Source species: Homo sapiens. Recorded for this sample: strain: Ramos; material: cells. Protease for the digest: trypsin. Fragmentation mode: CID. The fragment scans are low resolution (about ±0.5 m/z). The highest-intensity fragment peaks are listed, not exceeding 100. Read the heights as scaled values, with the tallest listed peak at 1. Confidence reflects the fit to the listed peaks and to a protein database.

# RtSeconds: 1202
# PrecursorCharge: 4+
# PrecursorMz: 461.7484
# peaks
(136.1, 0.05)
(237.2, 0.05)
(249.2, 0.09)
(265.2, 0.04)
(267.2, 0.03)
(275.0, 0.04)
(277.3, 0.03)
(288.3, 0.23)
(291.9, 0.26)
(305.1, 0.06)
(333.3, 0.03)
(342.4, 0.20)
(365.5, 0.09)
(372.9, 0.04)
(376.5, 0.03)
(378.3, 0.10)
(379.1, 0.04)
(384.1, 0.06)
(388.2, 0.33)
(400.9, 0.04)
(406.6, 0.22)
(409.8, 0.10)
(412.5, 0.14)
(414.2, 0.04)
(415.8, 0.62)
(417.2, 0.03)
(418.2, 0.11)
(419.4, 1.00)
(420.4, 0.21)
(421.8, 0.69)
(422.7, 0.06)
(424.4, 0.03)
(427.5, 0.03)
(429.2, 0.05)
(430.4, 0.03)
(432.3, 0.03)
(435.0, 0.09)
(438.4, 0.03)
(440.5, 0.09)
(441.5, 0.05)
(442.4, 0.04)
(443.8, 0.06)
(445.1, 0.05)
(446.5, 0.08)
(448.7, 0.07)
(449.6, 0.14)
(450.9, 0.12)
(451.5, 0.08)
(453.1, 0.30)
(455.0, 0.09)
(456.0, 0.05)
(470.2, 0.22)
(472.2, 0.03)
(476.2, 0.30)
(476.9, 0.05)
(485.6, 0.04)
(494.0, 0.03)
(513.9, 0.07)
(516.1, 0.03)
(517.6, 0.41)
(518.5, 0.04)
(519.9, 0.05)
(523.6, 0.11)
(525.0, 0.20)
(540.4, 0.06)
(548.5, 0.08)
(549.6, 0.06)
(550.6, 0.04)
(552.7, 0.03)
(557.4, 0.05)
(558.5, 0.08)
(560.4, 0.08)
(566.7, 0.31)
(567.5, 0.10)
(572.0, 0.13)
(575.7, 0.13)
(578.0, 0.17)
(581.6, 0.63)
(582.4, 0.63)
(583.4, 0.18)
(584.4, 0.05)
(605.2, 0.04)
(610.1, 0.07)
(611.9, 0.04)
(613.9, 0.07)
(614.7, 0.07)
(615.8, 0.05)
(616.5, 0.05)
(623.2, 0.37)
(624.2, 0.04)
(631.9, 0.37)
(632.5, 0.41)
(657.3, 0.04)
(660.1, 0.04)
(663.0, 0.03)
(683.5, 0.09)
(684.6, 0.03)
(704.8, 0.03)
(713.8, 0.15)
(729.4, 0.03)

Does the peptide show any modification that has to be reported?
Yes. The peptide carries the following: a TMTpro tag on K7.

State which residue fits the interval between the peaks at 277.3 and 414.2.
They sit 136.9 apart, and that matches histidine (H) (residue mass 137.1).

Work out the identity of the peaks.
136.1 [imm. Y], 249.2 [a2], 277.3 [b2], 288.3 [y2], 291.9 [y4^2], 342.4 [y5^2], 365.5 [b6^2], 388.2 [b7^3], 414.2 [b3], 419.4 [y3], 420.4 [y3 iso1], 421.8 [b8^3], 476.2 [b9^3], 523.6 [y10^3], 578.0 [y11^3], 581.6 [b7^2], 631.9 [b8^2], 683.5 [y5], 684.6 [y5 iso1], 713.8 [b9^2], 729.4 [b6]

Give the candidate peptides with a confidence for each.
LYHEADK(+304.21)TYMLR 99%

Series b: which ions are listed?
b2, b3, b6, b7, b8 and b9.

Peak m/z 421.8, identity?
You are looking at b8^3 at m/z 421.8, which corresponds to the first 8 residues (LYHEADKT), charge 3+.